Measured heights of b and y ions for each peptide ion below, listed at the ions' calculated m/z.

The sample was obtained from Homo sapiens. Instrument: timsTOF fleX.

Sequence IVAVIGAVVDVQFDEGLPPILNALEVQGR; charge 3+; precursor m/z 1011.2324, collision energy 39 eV
mass = 653.8775 relInt = 56 assignment = y12++
mass = 822.5447 relInt = 51 assignment = b9
mass = 860.9650 relInt = 48 assignment = y16++
mass = 886.4741 relInt = 58 assignment = y8
mass = 937.5717 relInt = 27 assignment = b10
mass = 998.5286 relInt = 100 assignment = y18++
mass = 999.5582 relInt = 52 assignment = y9
mass = 1036.6401 relInt = 63 assignment = b11
mass = 1105.5762 relInt = 66 assignment = y20++
mass = 1112.6422 relInt = 20 assignment = y10
mass = 1164.6987 relInt = 29 assignment = b12
mass = 1204.6447 relInt = 18 assignment = y22++

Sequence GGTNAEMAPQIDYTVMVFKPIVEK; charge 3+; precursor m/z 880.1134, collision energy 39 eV
mass = 829.3509 relInt = 30 assignment = b9
mass = 841.4653 relInt = 37 assignment = y14++
mass = 905.4946 relInt = 59 assignment = y15++
mass = 954.0210 relInt = 100 assignment = y16++
mass = 959.5924 relInt = 35 assignment = y8
mass = 989.5396 relInt = 66 assignment = y17++
mass = 1027.4897 relInt = 45 assignment = b19++
mass = 1055.0598 relInt = 48 assignment = y18++
mass = 1090.6329 relInt = 22 assignment = y9
mass = 1119.5811 relInt = 31 assignment = y19++
mass = 1155.0996 relInt = 49 assignment = y20++

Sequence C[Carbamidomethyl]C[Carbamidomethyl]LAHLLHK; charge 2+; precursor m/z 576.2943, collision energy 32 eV
mass = 642.2487 relInt = 81 assignment = b5
mass = 718.4359 relInt = 100 assignment = y6
mass = 868.4168 relInt = 21 assignment = b7
mass = 991.5506 relInt = 92 assignment = y8
mass = 1005.4757 relInt = 92 assignment = b8

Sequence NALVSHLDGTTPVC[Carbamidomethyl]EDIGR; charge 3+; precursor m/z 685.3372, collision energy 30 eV
mass = 848.3931 relInt = 15 assignment = y7
mass = 850.4418 relInt = 6 assignment = b8
mass = 878.4202 relInt = 26 assignment = y16++
mass = 907.4632 relInt = 19 assignment = b9
mass = 911.9356 relInt = 29 assignment = b17++
mass = 934.9622 relInt = 32 assignment = y17++
mass = 940.4464 relInt = 36 assignment = b18++
mass = 945.4459 relInt = 13 assignment = y8
mass = 970.4807 relInt = 5 assignment = y18++
mass = 1008.5109 relInt = 100 assignment = b10
mass = 1046.4935 relInt = 25 assignment = y9
mass = 1109.5586 relInt = 59 assignment = b11
mass = 1204.5626 relInt = 5 assignment = y11

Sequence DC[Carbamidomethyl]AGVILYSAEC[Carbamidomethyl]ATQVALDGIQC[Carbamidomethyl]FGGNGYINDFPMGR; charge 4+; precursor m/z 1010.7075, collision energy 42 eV
mass = 836.3719 relInt = 100 assignment = y7
mass = 892.4233 relInt = 41 assignment = b8
mass = 916.8958 relInt = 56 assignment = y16++
mass = 949.4560 relInt = 43 assignment = y8
mass = 973.4378 relInt = 43 assignment = y17++
mass = 979.4553 relInt = 81 assignment = b9
mass = 1050.4924 relInt = 66 assignment = b10
mass = 1116.0040 relInt = 59 assignment = y20++
mass = 1283.5837 relInt = 12 assignment = y11

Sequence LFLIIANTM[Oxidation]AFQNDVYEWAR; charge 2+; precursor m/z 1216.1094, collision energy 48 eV
mass = 886.5397 relInt = 29 assignment = b8
mass = 938.4366 relInt = 33 assignment = y7
mass = 1033.5751 relInt = 31 assignment = b9
mass = 1052.4796 relInt = 29 assignment = y8
mass = 1379.7391 relInt = 100 assignment = b12

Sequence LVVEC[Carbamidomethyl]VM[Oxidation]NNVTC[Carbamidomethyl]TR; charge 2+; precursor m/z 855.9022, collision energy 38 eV
mass = 847.4052 relInt = 26 assignment = b7
mass = 864.3992 relInt = 34 assignment = y7
mass = 961.4482 relInt = 26 assignment = b8
mass = 1011.4346 relInt = 46 assignment = y8
mass = 1075.4911 relInt = 30 assignment = b9
mass = 1110.5031 relInt = 39 assignment = y9
mass = 1174.5594 relInt = 100 assignment = b10

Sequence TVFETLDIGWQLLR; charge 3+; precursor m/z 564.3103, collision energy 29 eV
mass = 401.2871 relInt = 100 assignment = y3
mass = 691.3661 relInt = 44 assignment = b6
mass = 772.4464 relInt = 18 assignment = y6
mass = 885.5305 relInt = 12 assignment = y7
mass = 919.4771 relInt = 25 assignment = b8
mass = 976.4986 relInt = 40 assignment = b9
mass = 1000.5574 relInt = 82 assignment = y8
mass = 1113.6415 relInt = 25 assignment = y9
mass = 1214.6892 relInt = 66 assignment = y10

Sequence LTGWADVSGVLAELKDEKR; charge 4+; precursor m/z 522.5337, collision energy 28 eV
mass = 815.4440 relInt = 28 assignment = y15++
mass = 887.4258 relInt = 44 assignment = b9
mass = 917.5051 relInt = 23 assignment = y7
mass = 986.4942 relInt = 49 assignment = b10
mass = 988.5422 relInt = 52 assignment = y8
mass = 1101.6262 relInt = 100 assignment = y9

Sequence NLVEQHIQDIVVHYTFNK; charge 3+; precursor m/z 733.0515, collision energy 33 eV
mass = 807.4254 relInt = 18 assignment = y13++
mass = 871.4547 relInt = 74 assignment = y14++
mass = 908.4625 relInt = 54 assignment = y7
mass = 935.9760 relInt = 33 assignment = y15++
mass = 968.9995 relInt = 21 assignment = b16++
mass = 985.5101 relInt = 96 assignment = y16++
mass = 1007.5309 relInt = 100 assignment = y8
mass = 1042.0522 relInt = 55 assignment = y17++
mass = 1077.5323 relInt = 57 assignment = b9

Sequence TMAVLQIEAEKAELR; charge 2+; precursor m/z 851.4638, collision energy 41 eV
mass = 945.5000 relInt = 77 assignment = y8
mass = 957.5074 relInt = 45 assignment = b9
mass = 1058.5841 relInt = 100 assignment = y9
mass = 1186.6426 relInt = 75 assignment = y10
mass = 1285.6820 relInt = 89 assignment = b12

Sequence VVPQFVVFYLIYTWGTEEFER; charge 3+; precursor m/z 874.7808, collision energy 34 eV
mass = 853.9067 relInt = 64 assignment = y13++
mass = 867.3843 relInt = 65 assignment = y7
mass = 916.5291 relInt = 94 assignment = b8
mass = 976.9751 relInt = 100 assignment = y15++
mass = 1026.5093 relInt = 21 assignment = y16++
mass = 1053.4636 relInt = 92 assignment = y8
mass = 1079.5924 relInt = 16 assignment = b9
mass = 1154.5112 relInt = 87 assignment = y9
mass = 1164.0728 relInt = 86 assignment = y18++
mass = 1192.6765 relInt = 38 assignment = b10

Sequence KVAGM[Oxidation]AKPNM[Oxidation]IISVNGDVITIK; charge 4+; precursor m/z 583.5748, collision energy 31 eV
mass = 815.4476 relInt = 39 assignment = y15++
mass = 822.4340 relInt = 18 assignment = b16++
mass = 859.4883 relInt = 39 assignment = y8
mass = 879.9475 relInt = 53 assignment = b17++
mass = 913.4924 relInt = 28 assignment = b9
mass = 958.5568 relInt = 21 assignment = y9
mass = 1045.5887 relInt = 100 assignment = y10
mass = 1060.5278 relInt = 8 assignment = b10
mass = 1158.6729 relInt = 8 assignment = y11